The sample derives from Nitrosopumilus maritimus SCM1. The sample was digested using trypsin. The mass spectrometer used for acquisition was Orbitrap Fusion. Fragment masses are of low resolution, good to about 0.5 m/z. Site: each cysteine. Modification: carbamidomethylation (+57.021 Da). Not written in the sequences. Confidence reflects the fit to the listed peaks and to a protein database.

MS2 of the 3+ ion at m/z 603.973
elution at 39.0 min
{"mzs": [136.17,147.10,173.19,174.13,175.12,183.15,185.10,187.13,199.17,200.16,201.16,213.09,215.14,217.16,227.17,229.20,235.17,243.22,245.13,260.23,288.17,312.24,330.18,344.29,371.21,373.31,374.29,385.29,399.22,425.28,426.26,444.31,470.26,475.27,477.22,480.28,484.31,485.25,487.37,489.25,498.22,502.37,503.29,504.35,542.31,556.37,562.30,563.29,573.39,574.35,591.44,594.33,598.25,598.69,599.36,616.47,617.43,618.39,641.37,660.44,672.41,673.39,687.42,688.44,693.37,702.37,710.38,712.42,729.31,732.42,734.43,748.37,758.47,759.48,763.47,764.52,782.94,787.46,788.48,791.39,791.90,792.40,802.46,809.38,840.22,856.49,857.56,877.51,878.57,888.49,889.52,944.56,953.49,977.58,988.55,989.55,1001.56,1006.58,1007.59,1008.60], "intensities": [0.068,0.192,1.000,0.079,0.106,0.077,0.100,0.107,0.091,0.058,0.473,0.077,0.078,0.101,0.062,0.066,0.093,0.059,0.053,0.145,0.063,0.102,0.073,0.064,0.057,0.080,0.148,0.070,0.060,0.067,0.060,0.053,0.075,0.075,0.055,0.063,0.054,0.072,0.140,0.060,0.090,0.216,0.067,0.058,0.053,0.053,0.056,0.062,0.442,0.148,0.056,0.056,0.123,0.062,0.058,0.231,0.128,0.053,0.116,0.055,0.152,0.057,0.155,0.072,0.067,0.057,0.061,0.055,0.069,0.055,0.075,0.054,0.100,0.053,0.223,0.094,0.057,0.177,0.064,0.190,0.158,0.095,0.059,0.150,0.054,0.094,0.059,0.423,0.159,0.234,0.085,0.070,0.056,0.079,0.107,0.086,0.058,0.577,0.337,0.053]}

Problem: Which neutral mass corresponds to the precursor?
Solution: Applying (m/z − 1.00728) × 3 yields 1808.897 Da.

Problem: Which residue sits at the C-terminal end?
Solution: R = arginine.

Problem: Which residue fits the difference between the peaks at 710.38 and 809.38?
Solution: Taking the difference yields 99.00, in agreement with valine (V), residue mass 99.07.

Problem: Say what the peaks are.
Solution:
| m/z | ion |
|---|---|
| 175.12 | y1 |
| 374.29 | y3 |
| 502.37 | y4 |
| 573.39 | y5 |
| 672.41 | y6 |
| 787.46 | y7 |
| 888.49 | y8 |
| 1001.56 | y9 |
| 288.17 | b3 |
| 498.22 | b5 |
| 710.38 | b7 |
| 809.38 | b8 |
| 484.31 | y4-H2O |
| 485.25 | y4-NH3 |
| 556.37 | y5-NH3 |
| 213.09 | b2-H2O |
| 480.28 | b5-H2O |
| 791.39 | b8-H2O |
| 260.23 | a3 |
| 598.25 | p-H2O^3 |
| 574.35 | y5 iso1 |
| 673.39 | y6 iso1 |
| 788.48 | y7 iso1 |
| 889.52 | y8 iso1 |

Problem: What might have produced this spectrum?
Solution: DDGPLPDVITDVAQAQR
Assignment confidence: very high